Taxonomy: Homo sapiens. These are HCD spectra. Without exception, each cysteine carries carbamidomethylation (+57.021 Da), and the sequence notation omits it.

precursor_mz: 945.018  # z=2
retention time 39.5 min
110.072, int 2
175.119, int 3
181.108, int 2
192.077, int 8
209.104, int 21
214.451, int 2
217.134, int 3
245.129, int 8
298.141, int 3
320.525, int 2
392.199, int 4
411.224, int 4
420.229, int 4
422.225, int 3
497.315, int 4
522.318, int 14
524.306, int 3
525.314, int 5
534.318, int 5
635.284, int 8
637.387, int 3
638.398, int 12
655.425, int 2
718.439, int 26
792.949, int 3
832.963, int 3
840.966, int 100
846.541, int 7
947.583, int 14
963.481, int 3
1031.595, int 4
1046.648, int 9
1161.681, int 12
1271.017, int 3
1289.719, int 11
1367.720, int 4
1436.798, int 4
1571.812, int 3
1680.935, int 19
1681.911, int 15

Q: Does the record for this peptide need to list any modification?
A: None to report.

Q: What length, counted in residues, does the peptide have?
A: It has 16 residues.

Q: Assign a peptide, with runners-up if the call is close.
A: {"AHPFFQDVTKPVPHLR": 0.99}

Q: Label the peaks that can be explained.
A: 110.072 imm(H), 175.119 y1, 181.108 a2, 209.104 b2, 217.134 int. PF-CO, 245.129 int. PF, 392.199 int. PFF, 522.318 y4, 635.284 int. PFFQD, 718.439 y6, 840.966 y14 2+, 846.541 y7, 947.583 y8, 1046.648 y9, 1161.681 y10, 1289.719 y11, 1367.720 b12, 1436.798 y12, 1680.935 y14